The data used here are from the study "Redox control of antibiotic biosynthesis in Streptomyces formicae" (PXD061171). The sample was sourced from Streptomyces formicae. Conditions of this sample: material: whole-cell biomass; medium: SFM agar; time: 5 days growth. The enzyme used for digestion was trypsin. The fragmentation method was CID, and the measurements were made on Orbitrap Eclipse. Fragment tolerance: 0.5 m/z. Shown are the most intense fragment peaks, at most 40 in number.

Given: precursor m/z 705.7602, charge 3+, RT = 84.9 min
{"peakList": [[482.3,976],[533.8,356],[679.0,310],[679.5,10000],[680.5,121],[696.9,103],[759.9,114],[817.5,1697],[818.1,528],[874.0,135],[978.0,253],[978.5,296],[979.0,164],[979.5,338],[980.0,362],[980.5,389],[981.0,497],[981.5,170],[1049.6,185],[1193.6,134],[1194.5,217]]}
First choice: [TMTpro]-ESLK[TMTpro]PLLEDLPPR
Certainty: 0.90
Other contenders: none
Mods: a TMTpro tag on the N-terminus and a TMTpro tag on K4 | Chemical formula: C84[13C]14H165N19[15N]4O27 | Error: -0.4 ppm | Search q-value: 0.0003 | Precursor neutral mass: 2114.259 Da | Order not shown by the fragments: E1-K4, P5-D9, L10-R13
Fragment matches: 482.3 -> y4, 533.8 -> b4^2, 817.5 -> b9^2, 1049.6 -> y9